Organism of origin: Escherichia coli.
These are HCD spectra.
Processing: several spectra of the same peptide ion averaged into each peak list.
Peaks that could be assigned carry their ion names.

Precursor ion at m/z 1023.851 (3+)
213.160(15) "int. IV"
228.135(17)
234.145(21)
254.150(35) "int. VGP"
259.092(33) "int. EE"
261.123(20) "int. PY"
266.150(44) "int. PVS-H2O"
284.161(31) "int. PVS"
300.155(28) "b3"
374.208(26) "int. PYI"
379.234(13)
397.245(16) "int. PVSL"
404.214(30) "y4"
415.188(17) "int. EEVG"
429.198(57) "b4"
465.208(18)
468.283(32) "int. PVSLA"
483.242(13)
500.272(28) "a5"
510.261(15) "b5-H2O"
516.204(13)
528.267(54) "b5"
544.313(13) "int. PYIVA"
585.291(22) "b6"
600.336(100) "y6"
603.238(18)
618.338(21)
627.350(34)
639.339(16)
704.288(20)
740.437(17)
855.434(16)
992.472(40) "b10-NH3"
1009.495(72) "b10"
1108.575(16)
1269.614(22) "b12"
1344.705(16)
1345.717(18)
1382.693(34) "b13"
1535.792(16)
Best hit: GIEEVGPNNVPYIVATITSN[Deamidated]SAGGQPVSLAN
ID confidence: good
Mods: deamidation on N20 | Molecular formula: C133H213N35O48 | Theoretical neutral mass: 3068.5302 Da | Bond coverage: 9 of 30 | Protein: Tryptophanase (tnaA, P0A853) | Residues whose order the peaks leave open: G1-E3, P7-V10, P11-Y12, V14-Q25, P26-V27, S28-N31